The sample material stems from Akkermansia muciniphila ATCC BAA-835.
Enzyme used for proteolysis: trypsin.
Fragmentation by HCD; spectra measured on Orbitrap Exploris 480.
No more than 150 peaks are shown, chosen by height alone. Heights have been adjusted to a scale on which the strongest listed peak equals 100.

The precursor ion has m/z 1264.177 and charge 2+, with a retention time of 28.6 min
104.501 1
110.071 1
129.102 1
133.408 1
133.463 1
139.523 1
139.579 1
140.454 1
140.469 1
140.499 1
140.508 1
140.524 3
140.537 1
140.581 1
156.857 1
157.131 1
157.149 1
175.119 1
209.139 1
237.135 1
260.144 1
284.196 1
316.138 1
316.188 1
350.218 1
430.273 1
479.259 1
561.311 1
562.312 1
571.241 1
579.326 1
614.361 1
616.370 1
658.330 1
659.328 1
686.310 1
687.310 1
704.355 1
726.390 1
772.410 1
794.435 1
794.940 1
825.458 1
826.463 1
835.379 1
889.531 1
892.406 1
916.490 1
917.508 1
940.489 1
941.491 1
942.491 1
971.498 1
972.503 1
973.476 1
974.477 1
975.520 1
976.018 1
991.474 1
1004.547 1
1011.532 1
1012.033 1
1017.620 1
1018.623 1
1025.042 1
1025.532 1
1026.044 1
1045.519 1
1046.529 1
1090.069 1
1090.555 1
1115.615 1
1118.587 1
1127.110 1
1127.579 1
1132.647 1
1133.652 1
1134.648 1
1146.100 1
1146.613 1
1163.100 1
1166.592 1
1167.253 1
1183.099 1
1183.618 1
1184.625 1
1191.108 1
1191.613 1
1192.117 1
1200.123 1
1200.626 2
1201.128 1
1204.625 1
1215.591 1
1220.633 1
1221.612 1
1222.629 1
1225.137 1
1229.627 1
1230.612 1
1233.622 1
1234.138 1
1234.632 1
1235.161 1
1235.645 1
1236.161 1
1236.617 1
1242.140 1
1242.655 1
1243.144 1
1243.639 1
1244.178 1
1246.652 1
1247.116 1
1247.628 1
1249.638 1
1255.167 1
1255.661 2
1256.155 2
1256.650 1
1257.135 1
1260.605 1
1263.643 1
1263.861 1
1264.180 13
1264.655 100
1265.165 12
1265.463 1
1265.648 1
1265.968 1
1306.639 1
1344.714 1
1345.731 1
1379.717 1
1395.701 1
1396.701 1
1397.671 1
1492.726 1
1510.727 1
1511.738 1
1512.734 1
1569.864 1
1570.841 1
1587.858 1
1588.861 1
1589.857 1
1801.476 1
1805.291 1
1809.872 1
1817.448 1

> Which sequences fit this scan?
HVITQFVDSRPDDRIGIVGFAGK (near certain, 99%)

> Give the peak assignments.
110.071 imm(H), 129.102 y1-H2O, 209.139 a2, 237.135 b2, 284.196 internal-IGI, 350.218 b3, 479.259 y5, 561.311 b5-H2O, 579.326 b5, 726.390 b6, 794.435 y15²⁺, 794.940 y15²⁺ isotope, 825.458 b7, 826.463 b7 isotope, 940.489 b8, 941.491 b8 isotope, 942.491 b8 2nd isotope, 975.520 b17²⁺, 976.018 b17²⁺ isotope, 1017.620 y10, 1018.623 y10 isotope, 1025.042 b18²⁺, 1115.615 y11-NH3, 1118.587 b20-NH3²⁺, 1132.647 y11, 1133.652 y11 isotope, 1134.648 y11 2nd isotope, 1146.100 y21²⁺, 1166.592 b10-NH3, 1183.618 b10, 1184.625 b10 isotope, 1191.108 b22²⁺, 1191.613 b22²⁺ isotope, 1192.117 b22²⁺ 2nd isotope, 1255.167 p-H2O²⁺, 1255.661 p-NH3²⁺, 1256.155 p-NH3²⁺ isotope, 1256.650 p-NH3²⁺ 2nd isotope, 1264.180 p²⁺, 1344.714 y13, 1395.701 b12, 1396.701 b12 isotope, 1492.726 b13-H2O, 1510.727 b13, 1511.738 b13 isotope, 1512.734 b13 2nd isotope, 1569.864 y15-H2O, 1570.841 y15-NH3, 1587.858 y15, 1588.861 y15 isotope, 1589.857 y15 2nd isotope

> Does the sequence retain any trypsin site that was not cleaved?
1 missed, following R14.

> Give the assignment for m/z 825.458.
m/z 825.458 is identified as b7, representing the first 7 residues (HVITQFV), charge 1+.